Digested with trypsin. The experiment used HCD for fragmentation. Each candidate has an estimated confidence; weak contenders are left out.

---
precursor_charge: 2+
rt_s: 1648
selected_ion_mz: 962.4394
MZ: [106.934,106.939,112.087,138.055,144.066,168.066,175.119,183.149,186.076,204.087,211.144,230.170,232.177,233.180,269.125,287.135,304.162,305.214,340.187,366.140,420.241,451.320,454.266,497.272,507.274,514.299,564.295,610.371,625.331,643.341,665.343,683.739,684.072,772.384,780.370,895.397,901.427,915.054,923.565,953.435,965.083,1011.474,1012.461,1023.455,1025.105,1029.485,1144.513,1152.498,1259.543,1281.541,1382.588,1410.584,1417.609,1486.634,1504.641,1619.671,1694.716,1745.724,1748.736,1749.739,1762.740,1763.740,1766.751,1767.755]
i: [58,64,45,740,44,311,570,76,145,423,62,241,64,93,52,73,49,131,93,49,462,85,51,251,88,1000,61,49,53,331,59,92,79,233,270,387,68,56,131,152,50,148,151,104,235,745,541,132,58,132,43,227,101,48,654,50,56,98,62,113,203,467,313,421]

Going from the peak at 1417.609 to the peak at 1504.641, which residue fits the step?
The distance between the peaks is 87.032, which fits the residue mass of serine (S), 87.032.

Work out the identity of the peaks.
175.119 -> y1 +R, 304.162 -> y2 +E, 514.299 -> y4 +PL, 643.341 -> y5 +E, 772.384 -> y6 +E, 901.427 -> y7 +E, 1029.485 -> y8 +Q, 1144.513 -> y9 +D, 1259.543 -> y10 +D, 1417.609 -> y12 +GT, 1504.641 -> y13 +S, 420.241 -> b1 +(tmtpro)-D, 507.274 -> b2 +S, 564.295 -> b3 +G, 665.343 -> b4 +T, 780.370 -> b5 +D, 895.397 -> b6 +D, 1023.455 -> b7 +Q, 1152.498 -> b8 +E, 1281.541 -> b9 +E, 1410.584 -> b10 +E, 287.135 -> y2-17, 497.272 -> y4-17, 625.331 -> y5-18, 1011.474 -> y8-18, 1012.461 -> y8-17, 1486.634 -> y13-18, 1382.588 -> a10, 953.435 -> parent-18(2+), 183.149 -> internal-PL-28, 211.144 -> internal-PL, 340.187 -> internal-EPL, 112.087 -> R-17 immonium, 305.214 -> cleaved tag

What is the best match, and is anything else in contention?
(tmtpro)-DSGTDDQEEEPLER (confidence 99%)